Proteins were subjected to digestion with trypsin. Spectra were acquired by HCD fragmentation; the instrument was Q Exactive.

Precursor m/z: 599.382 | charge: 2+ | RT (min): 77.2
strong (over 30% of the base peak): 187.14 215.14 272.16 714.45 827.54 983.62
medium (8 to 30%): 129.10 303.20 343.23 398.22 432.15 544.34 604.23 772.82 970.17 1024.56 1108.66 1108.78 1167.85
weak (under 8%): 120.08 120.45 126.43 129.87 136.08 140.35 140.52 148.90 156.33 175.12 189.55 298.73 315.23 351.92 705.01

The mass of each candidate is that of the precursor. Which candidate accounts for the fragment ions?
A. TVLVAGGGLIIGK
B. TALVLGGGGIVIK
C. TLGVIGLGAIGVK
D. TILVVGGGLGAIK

Candidate C.

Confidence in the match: near certain
Ion assignments:
| m/z | ion |
|---|---|
| 129.10 | y1-18 |
| 187.14 | a2 |
| 215.14 | b2 |
| 272.16 | b3 |
| 303.20 | y3 |
| 544.34 | y6 |
| 714.45 | y8 |
| 827.54 | y9 |
| 983.62 | y11 |